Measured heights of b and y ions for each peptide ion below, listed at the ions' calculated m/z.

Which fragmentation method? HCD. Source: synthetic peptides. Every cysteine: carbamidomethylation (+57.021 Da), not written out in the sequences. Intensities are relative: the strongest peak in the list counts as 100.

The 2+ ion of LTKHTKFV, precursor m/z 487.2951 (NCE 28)
* [118.086, 10] = y(1)
* [215.139, 27] = b(2)
* [265.155, 73] = y(2)
* [316.182, 7] = y(5)^2
* [343.234, 10] = b(3)
* [355.221, 14] = b(6)^2
* [380.229, 38] = y(6)^2
* [393.250, 19] = y(3)
* [428.756, 100] = b(7)^2
* [430.753, 45] = y(7)^2
* [480.293, 6] = b(4)
* [494.297, 19] = y(4)
* [581.341, 22] = b(5)
* [631.356, 70] = y(5)
* [709.436, 32] = b(6)
* [759.451, 48] = y(6)
* [856.504, 8] = b(7)
* [860.499, 27] = y(7)

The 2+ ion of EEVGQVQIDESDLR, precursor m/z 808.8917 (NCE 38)
* [175.119, 18] = y(1)
* [259.092, 51] = b(2)
* [288.203, 100] = y(2)
* [358.161, 9] = b(3)
* [403.230, 3] = y(3)
* [415.182, 2] = b(4)
* [490.262, 13] = y(4)
* [543.241, 3] = b(5)
* [619.305, 35] = y(5)
* [734.332, 28] = y(6)
* [847.416, 29] = y(7)
* [975.474, 42] = y(8)
* [1074.543, 36] = y(9)
* [1202.601, 5] = y(10)
* [1259.623, 28] = y(11)
* [1358.691, 6] = y(12)

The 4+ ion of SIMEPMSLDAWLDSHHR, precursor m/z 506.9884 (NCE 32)
* [175.119, 38] = y(1)
* [201.123, 70] = b(2)
* [225.122, 3] = y(3)^2
* [268.638, 12] = y(4)^2
* [312.178, 38] = y(2)
* [326.152, 6] = y(5)^2
* [332.164, 16] = b(3)
* [382.694, 33] = y(6)^2
* [449.237, 16] = y(3)
* [461.206, 31] = b(4)
* [475.733, 55] = y(7)^2
* [511.252, 58] = y(8)^2
* [522.249, 25] = y(13)^3
* [536.269, 60] = y(4)
* [558.259, 20] = b(5)
* [568.765, 96] = y(9)^2
* [625.307, 27] = y(10)^2
* [651.296, 100] = y(5)
* [668.823, 65] = y(11)^2
* [689.300, 7] = b(6)
* [734.344, 14] = y(12)^2
* [764.380, 77] = y(6)
* [776.332, 10] = b(7)
* [782.870, 24] = y(13)^2
* [847.391, 1] = y(14)^2
* [950.459, 26] = y(7)
* [1021.496, 10] = y(8)
* [1136.523, 12] = y(9)
* [1249.607, 2] = y(10)
* [1336.639, 4] = y(11)

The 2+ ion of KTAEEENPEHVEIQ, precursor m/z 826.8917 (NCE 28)
* [147.076, 45] = y(1)
* [230.150, 4] = b(2)
* [260.160, 15] = y(2)
* [389.203, 4] = y(3)
* [430.230, 3] = b(4)
* [488.271, 3] = y(4)
* [559.272, 3] = b(5)
* [583.260, 36] = b(10)^2
* [625.330, 7] = y(5)
* [632.794, 21] = b(11)^2
* [688.315, 11] = b(6)
* [697.315, 100] = b(12)^2
* [753.857, 52] = b(13)^2
* [802.358, 9] = b(7)
* [851.426, 10] = y(7)
* [965.469, 3] = y(8)
* [1028.453, 10] = b(9)
* [1094.511, 2] = y(9)
* [1165.512, 6] = b(10)
* [1223.554, 2] = y(10)
* [1264.580, 8] = b(11)
* [1352.596, 1] = y(11)
* [1393.623, 4] = b(12)
* [1423.634, 3] = y(12)
* [1506.707, 1] = b(13)
* [1524.681, 1] = y(13)

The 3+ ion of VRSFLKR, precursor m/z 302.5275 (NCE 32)
* [175.119, 82] = y(1)
* [208.653, 2] = y(3)^2
* [256.177, 15] = b(2)
* [303.214, 100] = y(2)
* [343.209, 23] = b(3)
* [403.753, 6] = y(6)^2
* [416.298, 20] = y(3)
* [490.277, 15] = b(4)
* [563.366, 6] = y(4)
* [650.398, 4] = y(5)

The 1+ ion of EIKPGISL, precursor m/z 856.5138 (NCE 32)
* [219.134, 8] = y(2)
* [243.134, 2] = b(2)
* [332.218, 3] = y(3)
* [371.229, 3] = b(3)
* [389.239, 2] = y(4)
* [468.282, 9] = b(4)
* [486.292, 100] = y(5)
* [525.303, 2] = b(5)
* [614.387, 21] = y(6)
* [638.387, 5] = b(6)
* [725.419, 2] = b(7)
* [727.471, 2] = y(7)

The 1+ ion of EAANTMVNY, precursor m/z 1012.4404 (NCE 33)
* [182.081, 5] = y(1)
* [201.087, 24] = b(2)
* [272.124, 29] = b(3)
* [296.124, 49] = y(2)
* [386.167, 41] = b(4)
* [395.193, 24] = y(3)
* [487.215, 100] = b(5)
* [526.233, 10] = y(4)
* [618.255, 51] = b(6)
* [717.324, 15] = b(7)

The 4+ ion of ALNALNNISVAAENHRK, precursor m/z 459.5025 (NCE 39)
* [147.113, 28] = y(1)
* [185.128, 32] = b(2)
* [277.662, 7] = y(4)^2
* [299.171, 52] = b(3)
* [303.214, 11] = y(2)
* [370.208, 37] = b(4)
* [377.701, 21] = y(6)^2
* [413.220, 67] = y(7)^2
* [440.273, 16] = y(3)
* [462.754, 15] = y(8)^2
* [483.293, 8] = b(5)
* [506.270, 43] = y(9)^2
* [554.316, 39] = y(4)
* [562.812, 4] = y(10)^2
* [597.336, 10] = b(6)
* [683.358, 37] = y(5)
* [711.378, 11] = b(7)
* [754.395, 58] = y(6)
* [825.433, 100] = y(7)
* [924.501, 14] = y(8)
* [1011.533, 18] = y(9)